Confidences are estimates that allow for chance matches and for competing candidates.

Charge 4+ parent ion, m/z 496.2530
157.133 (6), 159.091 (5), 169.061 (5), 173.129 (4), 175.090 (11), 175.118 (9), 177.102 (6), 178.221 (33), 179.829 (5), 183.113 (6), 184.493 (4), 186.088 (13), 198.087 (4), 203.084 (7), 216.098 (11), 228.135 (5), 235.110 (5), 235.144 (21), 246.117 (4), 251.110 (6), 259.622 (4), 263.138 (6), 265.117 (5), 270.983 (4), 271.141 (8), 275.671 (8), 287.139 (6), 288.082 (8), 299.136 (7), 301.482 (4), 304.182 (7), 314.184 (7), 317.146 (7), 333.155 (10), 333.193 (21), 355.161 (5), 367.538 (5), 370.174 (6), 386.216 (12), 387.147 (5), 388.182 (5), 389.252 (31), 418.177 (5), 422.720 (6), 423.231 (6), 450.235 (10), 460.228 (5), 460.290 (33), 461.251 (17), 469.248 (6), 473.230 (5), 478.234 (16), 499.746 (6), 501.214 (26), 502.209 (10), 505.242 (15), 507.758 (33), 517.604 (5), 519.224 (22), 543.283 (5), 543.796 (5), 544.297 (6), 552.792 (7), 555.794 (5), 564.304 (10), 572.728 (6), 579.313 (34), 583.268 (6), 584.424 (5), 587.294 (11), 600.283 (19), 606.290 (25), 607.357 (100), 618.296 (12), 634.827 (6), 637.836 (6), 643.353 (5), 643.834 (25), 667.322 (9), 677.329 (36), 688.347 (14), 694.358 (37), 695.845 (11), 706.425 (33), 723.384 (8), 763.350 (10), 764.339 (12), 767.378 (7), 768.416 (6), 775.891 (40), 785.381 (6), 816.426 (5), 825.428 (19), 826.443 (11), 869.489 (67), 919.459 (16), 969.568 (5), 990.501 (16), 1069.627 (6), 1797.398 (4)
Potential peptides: {"FGQVYTEAK[GG]RPPGFDR": "99%"}
Modified residues: a diglycine remnant of ubiquitin on K9
Formula: C89H132N26O26
Calculated mass: 1980.9806 Da
Mass error: +1.2 ppm
Share of listed intensity explained: 20%
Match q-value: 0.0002
Organism: Homo sapiens
Neutral mass: 1980.983 Da
Residues whose order the peaks leave open: F1-Q3, P11-D15
Explained peaks:
775.891  y(12)^2
694.358  y(11)^2
579.313  y(9)^2
643.834  y(10)^2
825.428  y(13)^2
688.347  y(6)
826.443  y(7)-H2O
333.155  b(3)
175.118  y(1)
767.378  y(12)-NH3^2
634.827  y(10)-H2O^2
422.720  y(7)^2
544.297  y(8)^2 isotope
287.139  y(5)-H2O^2
177.102  a(2)
517.604  y(12)^3
543.796  y(8)^2
816.426  y(13)-H2O^2

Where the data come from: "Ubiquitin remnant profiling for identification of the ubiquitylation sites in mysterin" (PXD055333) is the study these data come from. Organism: Homo sapiens. Recorded for this sample: strain: HEK293T; material: cells; genotype: mysterin RING finger mutant (H4014N) overexpression; extract: K-ε-GG ubiquitin remnant peptide enrichment. Digestion of the proteins employed trypsin. The peptide ions were fragmented by HCD; the mass spectrometer was Orbitrap Fusion Lumos.